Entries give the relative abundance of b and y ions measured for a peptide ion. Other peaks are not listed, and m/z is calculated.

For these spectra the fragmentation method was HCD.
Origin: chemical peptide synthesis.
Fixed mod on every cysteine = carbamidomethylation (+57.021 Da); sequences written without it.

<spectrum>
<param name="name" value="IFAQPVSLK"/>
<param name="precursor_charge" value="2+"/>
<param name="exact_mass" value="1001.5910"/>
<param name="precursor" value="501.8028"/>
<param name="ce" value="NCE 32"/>
<m_z>147.113 260.197 261.160 272.179 332.197 336.208 347.229 371.727 445.261 460.255 543.350 557.308 671.409 742.446 743.409 889.514</m_z>
<I>4 3 37 1 7 1 20 1 2 1 98 1 9 100 2 44</I>
<annotation>"y1" "y2" "b2" "y5^2+" "b3" "y6^2+" "y3" "y7^2+" "y8^2+" "b4" "y5" "b5" "y6" "y7" "b7" "y8"</annotation>
</spectrum>

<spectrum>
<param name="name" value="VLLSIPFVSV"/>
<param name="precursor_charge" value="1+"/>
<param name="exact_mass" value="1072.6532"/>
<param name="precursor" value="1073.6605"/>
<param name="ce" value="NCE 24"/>
<m_z>213.160 304.187 326.244 413.276 526.360 548.308 661.392 748.424 770.481 861.508 869.549 956.582</m_z>
<I>1 1 2 7 9 100 4 2 1 3 4 2</I>
<annotation>"b2" "y3" "b3" "b4" "b5" "y5" "y6" "y7" "b7" "y8" "b8" "b9"</annotation>
</spectrum>

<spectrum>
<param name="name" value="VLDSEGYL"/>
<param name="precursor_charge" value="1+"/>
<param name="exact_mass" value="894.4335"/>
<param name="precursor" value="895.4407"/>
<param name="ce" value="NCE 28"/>
<m_z>132.102 213.160 295.165 328.187 352.187 415.219 481.229 544.261 568.261 601.283 683.288 764.346 796.372</m_z>
<I>6 66 42 100 26 46 33 57 20 79 10 63 7</I>
<annotation>"y1" "b2" "y2" "b3" "y3" "b4" "y4" "b5" "y5" "b6" "y6" "b7" "y7"</annotation>
</spectrum>

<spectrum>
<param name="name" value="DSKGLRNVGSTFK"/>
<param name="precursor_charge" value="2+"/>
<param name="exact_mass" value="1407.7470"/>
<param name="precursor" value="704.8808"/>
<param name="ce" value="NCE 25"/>
<m_z>147.113 294.181 395.229 482.261 539.282 539.804 558.294 603.851 631.828 638.351 647.367 752.394 870.479 1014.533 1078.600 1115.580 1262.649</m_z>
<I>14 14 4 3 6 3 7 11 17 6 100 4 4 5 7 7 7</I>
<annotation>"y1" "y2" "y3" "y4" "y5" "y10^2+" "b11^2+" "y11^2+" "b12^2+" "y6" "y12^2+" "y7" "b8" "b10" "y10" "b11" "b12"</annotation>
</spectrum>

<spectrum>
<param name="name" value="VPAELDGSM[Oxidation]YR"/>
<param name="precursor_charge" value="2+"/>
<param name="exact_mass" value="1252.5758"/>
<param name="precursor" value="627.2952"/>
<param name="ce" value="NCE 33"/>
<m_z>175.119 197.128 268.166 338.182 372.653 397.208 429.195 485.218 510.292 529.235 572.250 577.761 625.319 629.271 682.341 744.298 857.382 916.408 986.425 1057.462 1154.515</m_z>
<I>9 31 14 5 1 20 3 4 3 1 6 100 4 55 1 66 51 1 51 59 11</I>
<annotation>"y1" "b2" "b3" "y2" "y6^2+" "b4" "y7^2+" "y3" "b5" "y9^2+" "y4" "y10^2+" "b6" "y5" "b7" "y6" "y7" "b9" "y8" "y9" "y10"</annotation>
</spectrum>